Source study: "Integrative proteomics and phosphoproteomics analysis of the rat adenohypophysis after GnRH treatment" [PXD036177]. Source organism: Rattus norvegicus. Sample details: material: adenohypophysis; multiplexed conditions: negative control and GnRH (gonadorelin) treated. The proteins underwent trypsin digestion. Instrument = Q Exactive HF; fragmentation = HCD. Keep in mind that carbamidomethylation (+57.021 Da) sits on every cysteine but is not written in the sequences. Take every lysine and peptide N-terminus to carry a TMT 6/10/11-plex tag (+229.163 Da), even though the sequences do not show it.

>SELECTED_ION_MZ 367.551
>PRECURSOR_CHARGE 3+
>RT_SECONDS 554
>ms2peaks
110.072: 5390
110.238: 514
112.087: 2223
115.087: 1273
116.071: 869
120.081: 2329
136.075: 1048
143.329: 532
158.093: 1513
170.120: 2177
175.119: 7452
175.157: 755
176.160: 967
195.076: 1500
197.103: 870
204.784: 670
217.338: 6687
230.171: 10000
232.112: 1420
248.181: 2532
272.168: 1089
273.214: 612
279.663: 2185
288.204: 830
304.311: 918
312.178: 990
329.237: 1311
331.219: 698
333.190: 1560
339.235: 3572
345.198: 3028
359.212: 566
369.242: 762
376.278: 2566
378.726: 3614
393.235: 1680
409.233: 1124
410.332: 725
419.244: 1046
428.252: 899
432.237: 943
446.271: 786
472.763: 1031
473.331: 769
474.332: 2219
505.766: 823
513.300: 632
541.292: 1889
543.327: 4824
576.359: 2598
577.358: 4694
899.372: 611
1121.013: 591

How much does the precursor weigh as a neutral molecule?
Neutral mass: 1099.631 Da; formula: (m/z − 1.00728) × 3.

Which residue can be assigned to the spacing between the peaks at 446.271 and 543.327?
A gap of 97.056 fits proline (P), residue mass 97.053.

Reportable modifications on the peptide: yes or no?
Modifications to report: none.

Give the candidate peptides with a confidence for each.
1. DGRPLSAR (0.99)

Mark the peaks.
112.087 imm R-NH3, 158.093 y1-NH3, 175.119 y1, 230.171 intact tag, 272.168 y5^2, 279.663 b3^2, 333.190 y3, 345.198 b1, 378.726 y7^2, 419.244 b6-H2O^2, 428.252 b6^2, 446.271 y4, 541.292 b3-NH3, 543.327 y5